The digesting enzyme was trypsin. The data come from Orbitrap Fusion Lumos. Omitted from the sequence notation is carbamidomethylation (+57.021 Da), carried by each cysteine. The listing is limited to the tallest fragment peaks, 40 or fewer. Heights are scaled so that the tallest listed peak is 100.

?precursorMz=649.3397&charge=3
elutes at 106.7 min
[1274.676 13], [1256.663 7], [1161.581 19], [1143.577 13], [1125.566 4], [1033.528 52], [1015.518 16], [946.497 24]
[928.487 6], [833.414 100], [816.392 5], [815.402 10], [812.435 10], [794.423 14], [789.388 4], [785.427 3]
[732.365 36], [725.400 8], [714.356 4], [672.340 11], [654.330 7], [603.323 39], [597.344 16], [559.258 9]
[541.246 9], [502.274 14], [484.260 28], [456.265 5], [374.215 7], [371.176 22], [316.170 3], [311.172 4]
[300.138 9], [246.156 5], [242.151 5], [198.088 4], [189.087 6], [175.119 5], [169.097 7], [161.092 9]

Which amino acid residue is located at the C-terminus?
R, that is, arginine.

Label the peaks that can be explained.
  175.119 y1 +R
  246.156 y2 +A
  374.215 y3 +Q
  502.274 y4 +Q
  603.323 y5 +T
  732.365 y6 +E
  833.414 y7 +T
  946.497 y8 +L
  1033.528 y9 +S
  1161.581 y10 +Q
  1274.676 y11 +L
  189.087 b2 +TS
  559.258 b6
  672.340 b7 +I
  785.427 b8 +L
  484.260 y4-H2O
  714.356 y6-H2O
  815.402 y7-H2O
  816.392 y7-NH3
  928.487 y8-H2O
  1015.518 y9-H2O
  1143.577 y10-H2O
  1256.663 y11-H2O
  541.246 b6-H2O
  654.330 b7-H2O
  161.092 a2
  169.097 int PA
  242.151 int LQ
  300.138 int PAM
  316.170 int MAI
  371.176 int PAMA
  597.344 int PAMAIL

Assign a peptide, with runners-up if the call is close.
TSPAMAILQSLTETQQAR [99%]

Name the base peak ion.
The peak at m/z 833.414 comes from y7, that is, the last 7 residues (TETQQAR), charge 1+.

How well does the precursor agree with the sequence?
By calculation the m/z is 649.3386, which means an error of +1.7 ppm.

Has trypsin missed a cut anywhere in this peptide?
No.